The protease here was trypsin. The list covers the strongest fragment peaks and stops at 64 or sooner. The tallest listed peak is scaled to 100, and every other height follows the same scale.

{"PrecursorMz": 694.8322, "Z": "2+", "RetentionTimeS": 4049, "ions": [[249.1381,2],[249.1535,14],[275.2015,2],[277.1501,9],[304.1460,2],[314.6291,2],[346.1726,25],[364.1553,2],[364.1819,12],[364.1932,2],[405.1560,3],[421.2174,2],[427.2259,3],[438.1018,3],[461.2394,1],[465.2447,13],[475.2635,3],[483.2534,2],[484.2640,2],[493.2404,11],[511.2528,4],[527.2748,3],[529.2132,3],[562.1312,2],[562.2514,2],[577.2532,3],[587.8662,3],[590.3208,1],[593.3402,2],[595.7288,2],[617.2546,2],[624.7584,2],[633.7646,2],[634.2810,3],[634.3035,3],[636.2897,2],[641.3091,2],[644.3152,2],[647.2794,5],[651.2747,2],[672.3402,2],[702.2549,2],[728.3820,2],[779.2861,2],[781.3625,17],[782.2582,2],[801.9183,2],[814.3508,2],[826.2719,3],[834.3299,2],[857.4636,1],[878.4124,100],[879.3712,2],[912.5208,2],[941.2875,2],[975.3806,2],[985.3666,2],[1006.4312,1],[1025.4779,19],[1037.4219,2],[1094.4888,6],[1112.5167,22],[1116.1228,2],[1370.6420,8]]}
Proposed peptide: LYSFPFC[+57.0215]IEGR
How sure: confident
Mods: carbamidomethylation on C7
Formula: C65H93N15O17S
Calculated monoisotopic mass: 1387.6595 Da
Precursor mass error: -6.9 ppm
Matched intensity: 68%
Bond coverage: 5 of 10
Observed mass: 1387.650 Da
Residues whose order the peaks leave open: L1-Y2, C7-R11
Peak labels:
634.3035: y(5)
781.3625: y(6)
878.4124: y(7)
1025.4779: y(8)
1112.5167: y(9)
277.1501: b(2)
364.1819: b(3)
511.2528: b(4)
1094.4888: y(9)-H2O
346.1726: b(3)-H2O
493.2404: b(4)-H2O
249.1535: a(2)
483.2534: a(4)
405.1560: int PFC[+57.0215]
647.2794: int PFC[+57.0215]IE